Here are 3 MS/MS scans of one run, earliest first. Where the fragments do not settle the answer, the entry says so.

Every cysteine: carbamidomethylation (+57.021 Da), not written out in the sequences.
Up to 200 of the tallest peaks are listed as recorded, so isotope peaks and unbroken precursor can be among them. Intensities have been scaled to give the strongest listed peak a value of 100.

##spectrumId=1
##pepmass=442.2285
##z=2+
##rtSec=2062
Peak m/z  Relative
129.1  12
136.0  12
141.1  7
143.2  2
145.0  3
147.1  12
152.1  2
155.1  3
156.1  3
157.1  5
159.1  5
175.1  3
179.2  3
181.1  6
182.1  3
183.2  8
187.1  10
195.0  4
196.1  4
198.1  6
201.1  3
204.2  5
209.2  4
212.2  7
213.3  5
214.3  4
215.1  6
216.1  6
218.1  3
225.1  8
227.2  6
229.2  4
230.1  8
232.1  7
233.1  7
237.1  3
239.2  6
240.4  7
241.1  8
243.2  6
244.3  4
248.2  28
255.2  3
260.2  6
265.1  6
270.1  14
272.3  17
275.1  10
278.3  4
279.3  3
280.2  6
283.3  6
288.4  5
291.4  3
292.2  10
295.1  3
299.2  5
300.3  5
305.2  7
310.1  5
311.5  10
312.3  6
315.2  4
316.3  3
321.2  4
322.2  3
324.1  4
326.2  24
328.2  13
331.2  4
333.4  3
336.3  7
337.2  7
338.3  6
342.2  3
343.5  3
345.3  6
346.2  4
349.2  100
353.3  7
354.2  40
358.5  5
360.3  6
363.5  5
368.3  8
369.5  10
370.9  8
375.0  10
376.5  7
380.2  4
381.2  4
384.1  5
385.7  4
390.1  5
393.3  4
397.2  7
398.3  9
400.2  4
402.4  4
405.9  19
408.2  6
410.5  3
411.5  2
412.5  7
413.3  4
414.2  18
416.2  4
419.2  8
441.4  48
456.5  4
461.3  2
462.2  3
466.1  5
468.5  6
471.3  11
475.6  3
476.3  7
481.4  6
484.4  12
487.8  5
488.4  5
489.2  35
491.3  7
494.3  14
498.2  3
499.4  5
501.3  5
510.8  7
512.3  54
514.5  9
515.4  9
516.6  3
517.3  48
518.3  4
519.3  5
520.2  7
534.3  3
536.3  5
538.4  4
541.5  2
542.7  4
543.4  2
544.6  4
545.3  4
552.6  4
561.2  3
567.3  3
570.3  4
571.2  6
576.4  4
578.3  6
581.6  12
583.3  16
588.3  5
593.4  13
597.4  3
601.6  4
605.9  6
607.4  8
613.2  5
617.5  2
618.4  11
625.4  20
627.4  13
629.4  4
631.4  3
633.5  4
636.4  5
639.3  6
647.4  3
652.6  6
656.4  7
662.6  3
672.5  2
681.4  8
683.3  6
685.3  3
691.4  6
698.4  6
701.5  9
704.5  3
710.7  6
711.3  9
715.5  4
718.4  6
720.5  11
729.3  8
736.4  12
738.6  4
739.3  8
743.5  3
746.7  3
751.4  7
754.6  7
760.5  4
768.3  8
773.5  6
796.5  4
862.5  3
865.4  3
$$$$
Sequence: EELYTTK, near certain, 98%
Ion assignments:
147.1	y1
248.2	y2
349.2	y3
512.3	y4
625.4	y5
129.1	y1-H2O
494.3	y4-H2O
736.4	y6-H2O
241.1	b2-H2O
354.2	b3-H2O
517.3	b4-H2O
618.4	b5-H2O
136.0	Y immonium
518.3	b4-H2O M+1

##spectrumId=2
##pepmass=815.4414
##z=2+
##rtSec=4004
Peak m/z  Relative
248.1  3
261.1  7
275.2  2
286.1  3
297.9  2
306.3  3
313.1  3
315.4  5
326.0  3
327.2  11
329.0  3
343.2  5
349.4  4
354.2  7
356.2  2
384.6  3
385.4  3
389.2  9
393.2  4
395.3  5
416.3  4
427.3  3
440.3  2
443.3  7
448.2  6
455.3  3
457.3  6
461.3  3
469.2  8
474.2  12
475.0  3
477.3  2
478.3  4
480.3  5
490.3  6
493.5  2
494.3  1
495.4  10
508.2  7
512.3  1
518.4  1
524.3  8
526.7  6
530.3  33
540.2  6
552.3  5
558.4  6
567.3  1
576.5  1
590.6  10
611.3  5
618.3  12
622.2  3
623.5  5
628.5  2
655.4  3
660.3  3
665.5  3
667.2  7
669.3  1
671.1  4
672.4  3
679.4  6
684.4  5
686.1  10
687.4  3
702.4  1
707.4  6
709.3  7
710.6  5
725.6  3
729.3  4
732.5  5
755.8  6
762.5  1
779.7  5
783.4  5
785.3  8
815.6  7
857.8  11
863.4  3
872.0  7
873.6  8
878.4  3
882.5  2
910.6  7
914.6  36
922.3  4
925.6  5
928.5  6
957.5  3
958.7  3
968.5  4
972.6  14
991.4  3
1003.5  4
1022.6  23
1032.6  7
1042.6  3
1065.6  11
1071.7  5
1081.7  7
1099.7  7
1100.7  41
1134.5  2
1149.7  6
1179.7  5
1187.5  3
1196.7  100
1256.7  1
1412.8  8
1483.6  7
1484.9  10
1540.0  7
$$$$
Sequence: AFSKPGQLVGDSPQAK, near certain, 99%
Ion assignments:
443.3	y4
530.3	y5
702.4	y7
914.6	y9
1042.6	y10
1099.7	y11
1196.7	y12
306.3	b3
1100.7	b11
1412.8	b14
684.4	y7-H2O
783.4	y8-H2O
1081.7	y11-H2O
1179.7	y12-NH3
416.3	b4-H2O
910.6	b9-H2O
968.5	b10-NH3

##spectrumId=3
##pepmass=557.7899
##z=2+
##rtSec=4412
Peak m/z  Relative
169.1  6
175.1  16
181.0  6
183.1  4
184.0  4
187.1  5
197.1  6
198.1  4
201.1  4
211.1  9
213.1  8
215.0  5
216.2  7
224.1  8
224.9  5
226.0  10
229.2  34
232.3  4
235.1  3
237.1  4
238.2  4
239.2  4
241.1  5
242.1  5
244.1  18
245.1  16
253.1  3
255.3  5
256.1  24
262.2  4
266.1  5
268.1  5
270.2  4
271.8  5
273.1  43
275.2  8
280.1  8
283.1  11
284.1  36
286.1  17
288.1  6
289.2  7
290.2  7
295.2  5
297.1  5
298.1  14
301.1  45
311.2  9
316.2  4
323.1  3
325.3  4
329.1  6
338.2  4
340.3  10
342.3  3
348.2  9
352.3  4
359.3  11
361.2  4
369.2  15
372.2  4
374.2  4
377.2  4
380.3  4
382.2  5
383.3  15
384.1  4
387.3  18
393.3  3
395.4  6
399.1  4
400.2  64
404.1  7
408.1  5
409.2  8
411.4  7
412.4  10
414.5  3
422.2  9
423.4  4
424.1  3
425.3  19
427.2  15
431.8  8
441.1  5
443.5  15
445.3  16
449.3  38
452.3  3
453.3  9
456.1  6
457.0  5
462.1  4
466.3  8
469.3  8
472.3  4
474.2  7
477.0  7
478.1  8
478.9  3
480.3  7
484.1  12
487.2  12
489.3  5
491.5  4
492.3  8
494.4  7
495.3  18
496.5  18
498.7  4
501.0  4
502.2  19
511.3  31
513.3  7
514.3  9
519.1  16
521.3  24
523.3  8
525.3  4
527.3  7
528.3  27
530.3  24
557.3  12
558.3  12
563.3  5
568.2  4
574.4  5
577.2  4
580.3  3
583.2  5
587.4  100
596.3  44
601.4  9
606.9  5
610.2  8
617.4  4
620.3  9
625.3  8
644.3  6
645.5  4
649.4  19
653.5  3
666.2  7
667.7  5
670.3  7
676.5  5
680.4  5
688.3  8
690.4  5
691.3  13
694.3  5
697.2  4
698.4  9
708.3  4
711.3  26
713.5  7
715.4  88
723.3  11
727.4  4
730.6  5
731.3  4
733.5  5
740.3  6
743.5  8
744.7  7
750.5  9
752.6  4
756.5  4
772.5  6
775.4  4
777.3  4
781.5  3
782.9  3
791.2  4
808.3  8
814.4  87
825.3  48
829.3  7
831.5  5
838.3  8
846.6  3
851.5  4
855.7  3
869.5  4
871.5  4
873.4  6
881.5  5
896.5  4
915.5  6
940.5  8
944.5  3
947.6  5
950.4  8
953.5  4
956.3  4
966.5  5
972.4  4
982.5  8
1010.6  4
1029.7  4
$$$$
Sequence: NWVQPESVR, likely, 75%
Ion assignments:
175.1	y1
361.2	y3
587.4	y5
715.4	y6
814.4	y7
301.1	b2
400.2	b3
528.3	b4
625.3	b5
940.5	b8
472.3	y4-H2O
698.4	y6-NH3
982.5	y8-H2O
283.1	b2-H2O
284.1	b2-NH3
382.2	b3-H2O
383.3	b3-NH3
273.1	a2
372.2	a3
384.1	b3-NH3 M+1

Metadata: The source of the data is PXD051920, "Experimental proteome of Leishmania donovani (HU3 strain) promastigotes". The sample derives from Leishmania donovani. Deep proteome profiling of Leishmania donovani HU3 promastigotes used for proteogenomic re-annotation of the genome, including new protein-coding genes, N-terminal extensions and post-translational modifications. A single cultured sample was digested by different procedures (S-Trap or in-gel, trypsin or chymotrypsin) and analysed by LC-MS/MS; there are no experimental groups. Digestion enzyme: trypsin. Instrument | LTQ Orbitrap Velos. MS2 resolution: low (0.5 m/z tolerance).